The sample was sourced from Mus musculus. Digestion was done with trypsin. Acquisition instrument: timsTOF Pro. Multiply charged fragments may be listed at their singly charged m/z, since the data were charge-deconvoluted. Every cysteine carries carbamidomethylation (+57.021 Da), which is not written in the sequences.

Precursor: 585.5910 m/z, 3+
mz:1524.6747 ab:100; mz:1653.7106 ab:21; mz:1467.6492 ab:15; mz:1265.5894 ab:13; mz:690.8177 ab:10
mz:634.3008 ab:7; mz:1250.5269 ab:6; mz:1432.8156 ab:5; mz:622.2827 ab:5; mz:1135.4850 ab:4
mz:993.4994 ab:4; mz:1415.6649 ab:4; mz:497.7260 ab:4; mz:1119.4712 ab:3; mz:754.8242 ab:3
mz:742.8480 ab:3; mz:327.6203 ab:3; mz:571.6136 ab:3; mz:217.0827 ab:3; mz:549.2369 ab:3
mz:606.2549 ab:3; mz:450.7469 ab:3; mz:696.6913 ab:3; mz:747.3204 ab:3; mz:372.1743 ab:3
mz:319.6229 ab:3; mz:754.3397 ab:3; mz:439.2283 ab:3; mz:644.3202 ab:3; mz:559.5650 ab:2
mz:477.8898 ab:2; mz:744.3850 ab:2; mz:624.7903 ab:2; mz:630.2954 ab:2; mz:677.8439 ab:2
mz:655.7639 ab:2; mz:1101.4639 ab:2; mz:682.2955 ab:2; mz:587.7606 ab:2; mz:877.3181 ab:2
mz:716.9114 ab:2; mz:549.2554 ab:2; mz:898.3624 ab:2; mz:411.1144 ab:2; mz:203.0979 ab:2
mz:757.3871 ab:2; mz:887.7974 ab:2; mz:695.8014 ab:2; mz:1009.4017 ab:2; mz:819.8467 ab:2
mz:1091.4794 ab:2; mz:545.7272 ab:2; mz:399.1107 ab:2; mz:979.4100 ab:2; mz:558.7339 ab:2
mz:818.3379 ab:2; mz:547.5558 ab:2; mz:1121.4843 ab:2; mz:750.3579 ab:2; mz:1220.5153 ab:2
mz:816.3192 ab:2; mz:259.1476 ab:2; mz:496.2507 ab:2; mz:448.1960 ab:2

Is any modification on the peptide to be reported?
None to report.

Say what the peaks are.
622.2827 -> y5, 439.2283 -> y7²⁺, 1265.5894 -> y10, 690.8177 -> y11²⁺, 1467.6492 -> y12, 1524.6747 -> y13, 1653.7106 -> y14, 1220.5153 -> b11, 1135.4850 -> y9-NH3, 624.7903 -> y10-NH3²⁺, 682.2955 -> y11-NH3²⁺, 558.7339 -> b10-NH3²⁺, 217.0827 -> int. SE

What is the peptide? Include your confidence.
TEGSDLCDRVSEMQK
Probability: 0.99

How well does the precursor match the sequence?
The error is -5.7 ppm relative to the theoretical m/z of 585.5943.

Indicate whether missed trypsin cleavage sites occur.
Uncut after R9; total 1.

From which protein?
Dolichyl-diphosphooligosaccharide--protein glycosyltransferase subunit 1 (Rpn1, Q91YQ5), residues 540 to 554.